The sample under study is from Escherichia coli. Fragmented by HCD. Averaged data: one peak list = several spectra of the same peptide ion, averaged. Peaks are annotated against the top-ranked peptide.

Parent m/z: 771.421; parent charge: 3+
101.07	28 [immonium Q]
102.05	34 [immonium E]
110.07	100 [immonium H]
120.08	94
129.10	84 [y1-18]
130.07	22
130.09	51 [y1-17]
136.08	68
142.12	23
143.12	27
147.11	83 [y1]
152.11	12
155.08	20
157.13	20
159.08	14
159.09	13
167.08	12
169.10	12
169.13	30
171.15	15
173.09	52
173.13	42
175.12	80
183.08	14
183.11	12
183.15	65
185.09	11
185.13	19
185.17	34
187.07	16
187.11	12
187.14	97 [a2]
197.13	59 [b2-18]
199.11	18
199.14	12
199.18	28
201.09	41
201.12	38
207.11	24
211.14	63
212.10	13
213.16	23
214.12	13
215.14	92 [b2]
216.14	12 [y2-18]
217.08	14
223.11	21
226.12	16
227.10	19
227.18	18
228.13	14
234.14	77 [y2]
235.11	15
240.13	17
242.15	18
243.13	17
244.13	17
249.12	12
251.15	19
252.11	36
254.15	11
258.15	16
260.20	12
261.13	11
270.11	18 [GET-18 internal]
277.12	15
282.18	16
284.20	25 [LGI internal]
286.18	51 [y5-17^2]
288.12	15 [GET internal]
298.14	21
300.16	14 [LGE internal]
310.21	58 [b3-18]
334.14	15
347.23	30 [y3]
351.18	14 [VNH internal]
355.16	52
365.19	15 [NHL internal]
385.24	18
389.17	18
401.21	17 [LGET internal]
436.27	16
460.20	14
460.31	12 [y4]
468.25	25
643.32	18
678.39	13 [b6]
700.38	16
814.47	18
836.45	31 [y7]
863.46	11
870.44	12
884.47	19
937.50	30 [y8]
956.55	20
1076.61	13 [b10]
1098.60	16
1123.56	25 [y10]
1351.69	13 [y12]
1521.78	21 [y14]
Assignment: LTLVNHLGIDLGETPEQILSK with a sodium ion in place of a proton (+21.982 Da); the site is not settled
Confidence in the match: 0.99